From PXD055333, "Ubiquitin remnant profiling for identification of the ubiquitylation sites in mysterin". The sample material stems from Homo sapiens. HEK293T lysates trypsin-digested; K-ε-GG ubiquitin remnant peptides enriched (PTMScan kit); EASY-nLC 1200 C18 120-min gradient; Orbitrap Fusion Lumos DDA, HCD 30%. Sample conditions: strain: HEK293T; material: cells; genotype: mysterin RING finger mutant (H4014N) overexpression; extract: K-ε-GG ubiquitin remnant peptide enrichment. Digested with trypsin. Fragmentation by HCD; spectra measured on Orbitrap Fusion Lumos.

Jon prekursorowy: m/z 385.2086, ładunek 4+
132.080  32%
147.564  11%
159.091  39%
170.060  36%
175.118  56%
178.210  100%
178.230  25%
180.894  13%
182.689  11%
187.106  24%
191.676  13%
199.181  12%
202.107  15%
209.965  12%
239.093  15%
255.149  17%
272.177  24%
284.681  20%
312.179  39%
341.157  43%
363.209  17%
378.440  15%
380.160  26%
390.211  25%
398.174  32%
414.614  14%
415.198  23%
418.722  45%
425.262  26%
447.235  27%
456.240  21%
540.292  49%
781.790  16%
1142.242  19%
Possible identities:
- WLDVIEK[+114.0429]DLHR (prob. 0.99)
Mods: a diglycine remnant of ubiquitin on K7 | Elemental formula: C69H108N20O20 | Calculated monoisotopic mass: 1536.8049 Da | Precursor error: +0.3 ppm | Bond coverage: 6 of 10 | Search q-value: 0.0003 | Species: Homo sapiens | Precursor neutral mass: 1536.805 Da | Stretches of unproven order: W1-D3, V4-I5, E6-K7
Assigned peaks: y1 = 175.118; y2 = 312.179; y3 = 425.262; y4 = 540.292; y6++ = 456.240; b3 = 415.198; y6-H2O++ = 447.235; a2 = 272.177; imm. W = 159.091